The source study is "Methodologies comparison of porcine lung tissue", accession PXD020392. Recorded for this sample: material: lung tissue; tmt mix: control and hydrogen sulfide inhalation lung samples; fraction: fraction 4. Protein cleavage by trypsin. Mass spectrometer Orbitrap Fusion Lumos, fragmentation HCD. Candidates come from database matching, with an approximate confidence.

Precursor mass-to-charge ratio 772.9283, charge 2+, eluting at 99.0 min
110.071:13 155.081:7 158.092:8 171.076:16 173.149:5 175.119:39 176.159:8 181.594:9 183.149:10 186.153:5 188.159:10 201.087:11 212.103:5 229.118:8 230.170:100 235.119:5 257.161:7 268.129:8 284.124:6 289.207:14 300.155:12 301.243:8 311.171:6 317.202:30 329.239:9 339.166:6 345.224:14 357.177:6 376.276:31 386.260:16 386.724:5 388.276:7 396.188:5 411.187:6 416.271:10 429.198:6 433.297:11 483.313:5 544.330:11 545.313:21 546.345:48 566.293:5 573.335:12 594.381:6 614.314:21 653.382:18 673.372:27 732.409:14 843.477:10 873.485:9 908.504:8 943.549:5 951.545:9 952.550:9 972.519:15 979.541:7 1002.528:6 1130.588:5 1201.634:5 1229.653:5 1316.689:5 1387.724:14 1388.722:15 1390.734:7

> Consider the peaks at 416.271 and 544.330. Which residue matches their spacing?
The spacing of 128.059 matches glutamine (Q), whose residue mass is 128.059.

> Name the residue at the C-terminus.
It is arginine (R).

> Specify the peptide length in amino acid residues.
A total of 12 residues.

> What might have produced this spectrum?
[TMT6plex]-SVQEVAEVEAVR (99%)

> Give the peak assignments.
175.119: y1 +R
345.224: y3 +AV
573.335: y5 +VE
317.202: b1 +[TMT6plex]-S
416.271: b2 +V
544.330: b3 +Q
673.372: b4 +E
843.477: b6 +VA
972.519: b7 +E
158.092: y1-NH3
257.161: y2-NH3
289.207: a1
388.276: a2
300.155: internal EVA
339.166: internal VQE-H2O
357.177: internal VQE
429.198: internal EVAE
230.170: whole tag

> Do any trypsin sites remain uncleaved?
It has none.